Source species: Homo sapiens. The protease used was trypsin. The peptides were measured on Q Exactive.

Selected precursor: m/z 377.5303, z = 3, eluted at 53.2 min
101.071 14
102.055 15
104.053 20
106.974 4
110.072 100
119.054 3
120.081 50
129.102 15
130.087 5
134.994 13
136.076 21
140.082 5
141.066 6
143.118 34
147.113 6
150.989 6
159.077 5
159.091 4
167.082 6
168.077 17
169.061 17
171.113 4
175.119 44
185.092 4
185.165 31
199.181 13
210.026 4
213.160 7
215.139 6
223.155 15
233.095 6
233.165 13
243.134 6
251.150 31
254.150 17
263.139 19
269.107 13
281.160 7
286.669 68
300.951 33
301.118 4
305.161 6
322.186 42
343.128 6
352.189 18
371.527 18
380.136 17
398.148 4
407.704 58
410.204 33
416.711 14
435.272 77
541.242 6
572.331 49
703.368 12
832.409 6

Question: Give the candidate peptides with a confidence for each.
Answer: QGIEMHLFR
Confidence in the match: 0.99
Other contenders: nothing close

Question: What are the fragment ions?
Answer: y1 at 175.119 | y2 at 322.186 | y3 at 435.272 | y4 at 572.331 | y4++ at 286.669 | y5 at 703.368 | y5++ at 352.189 | y6 at 832.409 | y6++ at 416.711 | y2-NH3 at 305.161 | y6-H2O++ at 407.704 | b2-H2O at 168.077 | b2-NH3 at 169.061 | b3-H2O at 281.160 | b4-H2O at 410.204 | b5-H2O at 541.242 | a1 at 101.071 | prec-H2O+++ at 371.527 | internal-GI-CO at 143.118 | internal-GI at 171.113 | internal-IE-CO at 215.139 | internal-HL-CO at 223.155 | internal-IE at 243.134 | internal-HL at 251.150 | internal-MH at 269.107 | internal-EMH-H2O at 380.136 | internal-EMH at 398.148 | immonium E at 102.055 | immonium M at 104.053 | immonium H at 110.072 | immonium F at 120.081

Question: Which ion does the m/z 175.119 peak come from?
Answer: m/z 175.119 is identified as y1, representing the last residue (R), charge 1+.

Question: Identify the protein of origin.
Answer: Beta-2-syntrophin (SNTB2, Q13425), residues 410 to 418.

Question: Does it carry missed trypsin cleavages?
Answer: No missed cleavages.

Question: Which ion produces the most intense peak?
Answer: It is immonium H at m/z 110.072: the immonium ion of histidine.